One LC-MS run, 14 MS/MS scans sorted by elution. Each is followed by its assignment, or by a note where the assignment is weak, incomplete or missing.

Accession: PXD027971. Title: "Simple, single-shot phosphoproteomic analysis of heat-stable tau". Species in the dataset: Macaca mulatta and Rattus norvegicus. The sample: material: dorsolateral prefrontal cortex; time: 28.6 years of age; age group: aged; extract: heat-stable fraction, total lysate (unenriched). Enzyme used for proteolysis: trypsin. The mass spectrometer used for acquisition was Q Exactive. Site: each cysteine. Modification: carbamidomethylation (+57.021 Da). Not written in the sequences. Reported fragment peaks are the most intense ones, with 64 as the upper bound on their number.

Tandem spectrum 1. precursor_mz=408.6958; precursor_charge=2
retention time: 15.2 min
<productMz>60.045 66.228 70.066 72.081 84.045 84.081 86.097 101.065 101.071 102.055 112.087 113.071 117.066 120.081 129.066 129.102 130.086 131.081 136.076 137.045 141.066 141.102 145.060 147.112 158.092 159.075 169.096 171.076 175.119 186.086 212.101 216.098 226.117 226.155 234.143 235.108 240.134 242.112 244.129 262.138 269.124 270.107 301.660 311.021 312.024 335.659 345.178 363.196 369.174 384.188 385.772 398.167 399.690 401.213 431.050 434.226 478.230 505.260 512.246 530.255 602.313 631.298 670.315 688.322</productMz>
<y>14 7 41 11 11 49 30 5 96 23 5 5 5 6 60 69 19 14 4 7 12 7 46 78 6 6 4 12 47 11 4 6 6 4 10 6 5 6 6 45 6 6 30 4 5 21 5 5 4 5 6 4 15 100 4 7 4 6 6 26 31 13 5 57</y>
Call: GAGTEPER, confident, 99%
Mods: none
Calculated monoisotopic mass: 815.3773 Da
Error: -0.4 ppm
Ion assignments:
175.119	y1
401.213	y3
530.255	y4
631.298	y5
688.322	y6
129.066	b2
186.086	b3
384.188	y3-NH3
512.246	y4-H2O
670.315	y6-H2O
335.659	y6-H2O(2+)
269.124	b4-H2O
398.167	b5-H2O
101.071	a2
158.092	a3
399.690	p-H2O(2+)
131.081	int. GT-CO
141.066	int. GT-H2O
159.075	int. GT
70.066	immonium P
84.045	immonium E-H2O
102.055	immonium E
112.087	immonium R-NH3
Probably co-isolated: SGAPAAESK (2+), giving b2 145.060, y1 147.112, b3 216.098, y2 234.143, y4 434.226, y5 505.260, y6 602.313

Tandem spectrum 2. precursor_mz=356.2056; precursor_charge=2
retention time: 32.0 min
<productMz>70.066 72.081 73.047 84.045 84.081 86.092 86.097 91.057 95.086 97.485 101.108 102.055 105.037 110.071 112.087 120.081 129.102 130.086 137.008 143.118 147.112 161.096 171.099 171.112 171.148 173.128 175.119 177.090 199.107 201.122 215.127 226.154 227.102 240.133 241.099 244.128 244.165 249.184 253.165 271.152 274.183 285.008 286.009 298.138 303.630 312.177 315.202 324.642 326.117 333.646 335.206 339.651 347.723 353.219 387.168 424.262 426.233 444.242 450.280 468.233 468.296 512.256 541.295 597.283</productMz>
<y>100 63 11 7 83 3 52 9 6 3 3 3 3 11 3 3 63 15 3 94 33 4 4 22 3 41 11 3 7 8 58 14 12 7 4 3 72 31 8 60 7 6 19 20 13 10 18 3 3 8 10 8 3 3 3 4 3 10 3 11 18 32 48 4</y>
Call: AVPEAPK, fairly confident, 85%; or other, doubtful, 15%
Mods: none
Calculated monoisotopic mass: 710.3963 Da
Error: +0.5 ppm
Ion assignments:
147.112	y1
244.165	y2
315.202	y3
444.242	y4
541.295	y5
271.152	y5(2+)
171.112	b2
129.102	y1-H2O
130.086	y1-NH3
226.154	y2-H2O
426.233	y4-H2O
143.118	a2
199.107	int. PE-CO
227.102	int. PE
298.138	int. PEA
70.066	immonium P
72.081	immonium V
84.045	immonium E-H2O
84.081	immonium K-NH3
101.108	immonium K
102.055	immonium E

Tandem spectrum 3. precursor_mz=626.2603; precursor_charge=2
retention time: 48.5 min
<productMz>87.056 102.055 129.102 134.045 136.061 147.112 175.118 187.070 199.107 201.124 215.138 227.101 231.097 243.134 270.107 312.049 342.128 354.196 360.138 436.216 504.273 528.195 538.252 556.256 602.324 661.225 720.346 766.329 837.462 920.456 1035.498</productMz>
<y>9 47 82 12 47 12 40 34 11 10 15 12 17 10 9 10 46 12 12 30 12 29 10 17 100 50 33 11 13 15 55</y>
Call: unassigned

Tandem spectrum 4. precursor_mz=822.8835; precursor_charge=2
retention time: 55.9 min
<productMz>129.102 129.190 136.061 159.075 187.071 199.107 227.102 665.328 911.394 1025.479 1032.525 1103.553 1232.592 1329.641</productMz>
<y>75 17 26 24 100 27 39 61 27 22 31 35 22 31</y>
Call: GEEPEAEEEEVAAKK, fairly confident, 90%
Mods: none
Calculated monoisotopic mass: 1643.7526 Da
Error: -0.1 ppm
Ion assignments:
1032.525	y9
1103.553	y10
1232.592	y11
1329.641	y12
665.328	y12(2+)
187.071	b2
129.102	y1-H2O
159.075	a2
199.107	int. EP-CO
227.102	int. EP

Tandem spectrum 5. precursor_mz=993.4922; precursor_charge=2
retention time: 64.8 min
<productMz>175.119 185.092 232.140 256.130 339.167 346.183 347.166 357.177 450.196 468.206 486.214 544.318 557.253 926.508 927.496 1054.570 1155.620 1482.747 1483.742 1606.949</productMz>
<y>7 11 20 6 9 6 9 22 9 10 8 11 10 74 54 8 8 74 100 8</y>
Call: ATTTEPETTQPEGVVVNGR, fairly confident, 90%
Mods: none
Calculated monoisotopic mass: 1984.9702 Da
Error: -0.2 ppm
Ion assignments:
175.119	y1
232.140	y2
346.183	y3
544.318	y5
926.508	y9
1054.570	y10
1155.620	y11
1482.747	y14
256.130	b3-H2O
357.177	b4-H2O
486.214	b5-H2O
557.253	int. PETTQ
1483.742	y14 13C

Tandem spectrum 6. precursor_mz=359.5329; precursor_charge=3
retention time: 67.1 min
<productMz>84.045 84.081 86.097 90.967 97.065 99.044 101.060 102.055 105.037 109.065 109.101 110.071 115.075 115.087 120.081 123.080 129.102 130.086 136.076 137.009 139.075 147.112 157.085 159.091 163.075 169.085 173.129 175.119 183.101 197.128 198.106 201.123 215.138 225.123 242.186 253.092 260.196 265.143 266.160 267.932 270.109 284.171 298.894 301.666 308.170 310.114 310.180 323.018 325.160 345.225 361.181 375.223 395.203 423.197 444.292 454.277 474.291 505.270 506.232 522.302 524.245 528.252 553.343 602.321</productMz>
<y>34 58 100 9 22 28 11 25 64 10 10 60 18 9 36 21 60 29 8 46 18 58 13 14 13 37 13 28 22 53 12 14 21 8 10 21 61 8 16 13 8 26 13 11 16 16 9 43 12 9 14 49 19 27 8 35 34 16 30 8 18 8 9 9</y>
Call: HDGITVAVHK, confident, 99%
Mods: none
Calculated monoisotopic mass: 1075.5774 Da
Error: -0.5 ppm
Ion assignments:
147.112	y1
284.171	y2
454.277	y4
553.343	y5
253.092	b2
310.114	b3
423.197	b4
524.245	b5
129.102	y1-H2O
130.086	y1-NH3
266.160	y2-H2O
506.232	b5-H2O
395.203	a4
308.170	int. AVH
84.081	immonium K-NH3
86.097	immonium L/I
110.071	immonium H

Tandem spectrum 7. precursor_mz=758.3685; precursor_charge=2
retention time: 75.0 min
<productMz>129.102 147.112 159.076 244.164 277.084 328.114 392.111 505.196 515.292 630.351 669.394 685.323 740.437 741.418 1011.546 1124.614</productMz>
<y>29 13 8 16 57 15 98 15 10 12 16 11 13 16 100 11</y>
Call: M(ox)EDLPSGTPQSLPK, fairly confident, 90%
Mods: oxidation on M1
Calculated monoisotopic mass: 1514.7287 Da
Error: -4.1 ppm
Ion assignments:
147.112	y1
244.164	y2
669.394	y6
1011.546	y10
1124.614	y11
277.084	b2
392.111	b3
505.196	b4
129.102	y1-H2O
328.114	b3-CH4SO
159.076	int. GT

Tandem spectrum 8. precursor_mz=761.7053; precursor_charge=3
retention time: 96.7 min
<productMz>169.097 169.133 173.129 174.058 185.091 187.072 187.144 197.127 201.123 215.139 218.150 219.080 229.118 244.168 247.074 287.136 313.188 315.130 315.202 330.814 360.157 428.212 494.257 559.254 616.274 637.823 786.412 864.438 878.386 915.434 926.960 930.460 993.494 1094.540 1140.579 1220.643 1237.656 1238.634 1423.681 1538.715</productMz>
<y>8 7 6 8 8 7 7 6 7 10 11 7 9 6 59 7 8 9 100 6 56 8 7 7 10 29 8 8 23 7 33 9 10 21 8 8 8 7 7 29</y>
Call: MDLAPSKDMGPPKENEIDPAK, fairly confident, 90%
Mods: none
Calculated monoisotopic mass: 2282.0923 Da
Error: +0.8 ppm
Ion assignments:
218.150	y2
315.202	y3
786.412	y7
915.434	y8
1140.579	y10
1237.656	y11
926.960	y17(2+)
247.074	b2
360.157	b3
201.123	y2-NH3
219.080	a2
169.097	int. AP
185.091	int. PS
229.118	int. DL
313.188	int. PSK
559.254	int. PSKDM
616.274	int. PSKDMG
Probably co-isolated: ADQLTEEQIAEFK (2+), giving b2 187.072, b3 315.130, b4 428.212, y4 494.257, y7 864.438, y9 1094.540

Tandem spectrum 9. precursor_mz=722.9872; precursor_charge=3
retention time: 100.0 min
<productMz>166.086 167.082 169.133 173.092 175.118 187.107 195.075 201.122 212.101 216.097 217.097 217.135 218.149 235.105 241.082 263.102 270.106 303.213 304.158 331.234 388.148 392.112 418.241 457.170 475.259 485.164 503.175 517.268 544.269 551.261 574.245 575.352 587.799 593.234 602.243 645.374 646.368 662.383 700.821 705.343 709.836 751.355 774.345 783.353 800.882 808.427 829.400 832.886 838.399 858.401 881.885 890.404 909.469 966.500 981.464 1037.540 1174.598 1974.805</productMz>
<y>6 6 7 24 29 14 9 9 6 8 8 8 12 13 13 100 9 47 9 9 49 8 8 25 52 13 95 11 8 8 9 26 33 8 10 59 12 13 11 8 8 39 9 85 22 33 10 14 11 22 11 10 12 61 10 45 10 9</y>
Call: (pyro)-QEFDVM(ox)EDHAGTYGLGDRK, confident, 99%
Mods: cyclisation to pyroglutamate on the N-terminus and oxidation on M6
Calculated monoisotopic mass: 2165.9324 Da
Error: +3.4 ppm
Ion assignments:
303.213	y2
418.241	y3
475.259	y4
645.374	y6
808.427	y7
909.469	y8
966.500	y9
1037.540	y10
1174.598	y11
587.799	y11(2+)
709.836	y13(2+)
783.353	y14(2+)
832.886	y15(2+)
890.404	y16(2+)
241.082	b2
388.148	b3
503.175	b4
602.243	b5
700.821	y13-H2O(2+)
751.355	y14-CH4SO(2+)
774.345	y14-H2O(2+)
858.401	y16-CH4SO(2+)
881.885	y16-NH3(2+)
485.164	b4-H2O
574.245	a5
235.105	int. FD-CO
263.102	int. FD
392.112	int. M(ox)ED

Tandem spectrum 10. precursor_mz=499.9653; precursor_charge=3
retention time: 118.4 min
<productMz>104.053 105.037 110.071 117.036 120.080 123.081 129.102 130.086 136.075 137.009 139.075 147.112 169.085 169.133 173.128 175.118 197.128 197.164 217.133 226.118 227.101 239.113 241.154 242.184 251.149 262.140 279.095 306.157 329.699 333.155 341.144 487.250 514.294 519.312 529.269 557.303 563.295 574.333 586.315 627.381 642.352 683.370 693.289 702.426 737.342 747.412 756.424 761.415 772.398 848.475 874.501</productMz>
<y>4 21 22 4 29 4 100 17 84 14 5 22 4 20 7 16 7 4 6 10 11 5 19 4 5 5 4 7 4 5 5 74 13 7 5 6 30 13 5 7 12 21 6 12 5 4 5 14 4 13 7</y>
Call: KFNALKIPVPQDK, confident, 99%
Mods: none
Calculated monoisotopic mass: 1496.8715 Da
Error: +1.7 ppm
Ion assignments:
147.112	y1
262.140	y2
487.250	y4
586.315	y5
683.370	y6
574.333	b5
702.426	b6
129.102	y1-H2O
130.086	y1-NH3
557.303	b5-NH3
333.155	int. FNA
341.144	int. PQD
120.080	immonium F

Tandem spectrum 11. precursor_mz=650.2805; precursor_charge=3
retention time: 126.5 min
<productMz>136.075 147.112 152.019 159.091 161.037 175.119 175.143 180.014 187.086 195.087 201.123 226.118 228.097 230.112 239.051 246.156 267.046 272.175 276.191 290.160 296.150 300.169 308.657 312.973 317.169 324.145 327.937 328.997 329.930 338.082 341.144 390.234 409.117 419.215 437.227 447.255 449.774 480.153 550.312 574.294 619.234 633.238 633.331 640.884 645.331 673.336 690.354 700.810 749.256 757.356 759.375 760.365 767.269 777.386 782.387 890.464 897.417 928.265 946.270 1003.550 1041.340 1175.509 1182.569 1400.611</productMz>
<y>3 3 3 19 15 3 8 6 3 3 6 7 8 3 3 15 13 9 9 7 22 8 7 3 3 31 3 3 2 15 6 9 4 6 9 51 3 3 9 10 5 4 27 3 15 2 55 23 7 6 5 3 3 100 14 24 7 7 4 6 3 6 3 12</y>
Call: not identified
A peptide near this m/z would explain some peaks: HWILPQDYDHAQAEAR (3+), giving y1 175.119, y2 246.156, b2 324.145, b3 437.227, b4 550.312, y5 574.294, y6 645.331, y7 782.387, y8 897.417, y10 1175.509, y12 1400.611

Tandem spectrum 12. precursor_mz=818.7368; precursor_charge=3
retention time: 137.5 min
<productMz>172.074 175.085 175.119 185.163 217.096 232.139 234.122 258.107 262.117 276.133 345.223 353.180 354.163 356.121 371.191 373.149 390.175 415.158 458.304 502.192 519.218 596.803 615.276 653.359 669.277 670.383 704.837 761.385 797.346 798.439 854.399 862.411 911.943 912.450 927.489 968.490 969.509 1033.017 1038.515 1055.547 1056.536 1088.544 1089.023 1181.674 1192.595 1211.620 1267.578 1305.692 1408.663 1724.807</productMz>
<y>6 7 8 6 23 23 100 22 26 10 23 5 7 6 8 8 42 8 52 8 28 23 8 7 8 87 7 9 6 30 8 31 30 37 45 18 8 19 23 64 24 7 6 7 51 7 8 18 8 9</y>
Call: NFQELVSDSELHQEQPDILGR, confident, 99%
Mods: none
Calculated monoisotopic mass: 2453.1823 Da
Error: +2.6 ppm
Ion assignments:
175.119	y1
232.139	y2
345.223	y3
458.304	y4
670.383	y6
798.439	y7
927.489	y8
1055.547	y9
1192.595	y10
596.803	y10(2+)
1305.692	y11
761.385	y13(2+)
862.411	y15(2+)
911.943	y16(2+)
968.490	y17(2+)
1033.017	y18(2+)
262.117	b2
390.175	b3
519.218	b4
1038.515	y9-NH3
1088.544	y19-NH3(2+)
373.149	b3-NH3
502.192	b4-NH3
615.276	b5-NH3
234.122	a2
258.107	int. QE
276.133	int. FQ
353.180	int. QEL-H2O
371.191	int. QEL
912.450	y16(2+) 13C

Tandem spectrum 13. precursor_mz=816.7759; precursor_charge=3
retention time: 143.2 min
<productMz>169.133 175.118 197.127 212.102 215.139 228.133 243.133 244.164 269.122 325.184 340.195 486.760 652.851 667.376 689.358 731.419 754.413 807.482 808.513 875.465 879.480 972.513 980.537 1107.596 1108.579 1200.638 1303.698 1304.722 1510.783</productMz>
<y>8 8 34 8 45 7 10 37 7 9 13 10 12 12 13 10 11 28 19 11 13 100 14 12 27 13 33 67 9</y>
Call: LEGPNVSLKGPGVDLPSVNLSMPK, fairly confident, 90%
Mods: none
Calculated monoisotopic mass: 2447.3094 Da
Error: -1.4 ppm
Ion assignments:
244.164	y2
689.358	y6
875.465	y8
972.513	y9
486.760	y9(2+)
1200.638	y11
1510.783	y15
243.133	b2
215.139	a2
212.102	int. PN
228.133	int. NL
269.122	int. GPN
340.195	int. KGPG

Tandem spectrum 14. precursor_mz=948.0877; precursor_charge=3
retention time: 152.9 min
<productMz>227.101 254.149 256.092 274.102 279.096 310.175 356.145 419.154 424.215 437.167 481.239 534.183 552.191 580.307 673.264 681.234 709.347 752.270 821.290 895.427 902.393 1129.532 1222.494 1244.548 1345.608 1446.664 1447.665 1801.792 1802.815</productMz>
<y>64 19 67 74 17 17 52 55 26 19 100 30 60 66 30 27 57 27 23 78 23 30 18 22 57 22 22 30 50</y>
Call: (ac)-MSVTYDDSVGVEVSSDSFWEVGNYK, fairly confident, 90%
Mods: acetylation on the N-terminus
Calculated monoisotopic mass: 2841.2327 Da
Error: +3.0 ppm
Ion assignments:
310.175	y2
424.215	y3
481.239	y4
580.307	y5
709.347	y6
895.427	y7
1129.532	y9
1244.548	y10
1802.815	y16
437.167	int. SDSF